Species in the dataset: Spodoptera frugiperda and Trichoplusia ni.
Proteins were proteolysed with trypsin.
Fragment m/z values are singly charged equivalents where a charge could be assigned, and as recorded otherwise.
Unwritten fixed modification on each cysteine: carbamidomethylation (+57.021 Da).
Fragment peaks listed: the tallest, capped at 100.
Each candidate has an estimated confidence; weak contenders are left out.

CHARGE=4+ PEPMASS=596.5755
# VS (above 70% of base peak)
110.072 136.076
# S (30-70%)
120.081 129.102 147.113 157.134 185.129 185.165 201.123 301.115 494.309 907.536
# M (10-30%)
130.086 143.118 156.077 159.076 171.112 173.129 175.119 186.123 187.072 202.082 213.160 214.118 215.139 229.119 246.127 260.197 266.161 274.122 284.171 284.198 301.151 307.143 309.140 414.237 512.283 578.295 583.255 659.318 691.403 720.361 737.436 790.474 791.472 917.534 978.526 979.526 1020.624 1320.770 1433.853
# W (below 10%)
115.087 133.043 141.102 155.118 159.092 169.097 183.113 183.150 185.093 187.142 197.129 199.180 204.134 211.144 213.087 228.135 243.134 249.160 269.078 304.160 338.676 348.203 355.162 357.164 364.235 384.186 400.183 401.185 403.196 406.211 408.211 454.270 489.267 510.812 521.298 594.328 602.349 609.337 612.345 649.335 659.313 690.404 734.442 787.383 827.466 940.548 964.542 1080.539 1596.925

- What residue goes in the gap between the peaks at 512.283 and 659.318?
  Delta = 147.035; match: methionine (M) with oxidation (residue mass 147.035).

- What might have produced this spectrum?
  LAVNNM(+15.99)QYLSNVLGIKDPIHK
Assignment confidence: almost certain, 99%
Alternative assignments: nothing close

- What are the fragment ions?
  H immonium 110.072, y1-H2O 129.102, y1-NH3 130.086, Y immonium 136.076, y1 147.113, a2 157.134, b2 185.129, y2-H2O 266.161, y2 284.171, b3 284.198, int(SNV) 301.151, int(PIH) 348.203, int(LSNV) 414.237, y8++ 454.270, y4 494.309, y9++ 510.812, b5 512.283, y5 609.337, b6 659.318, y6 737.436, b7 787.383, y8 907.536, y9 1020.624, y12 1320.770, y13 1433.853, y14 1596.925

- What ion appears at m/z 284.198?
  The ion b3 accounts for m/z 284.198: the first 3 residues (LAV), charge 1+.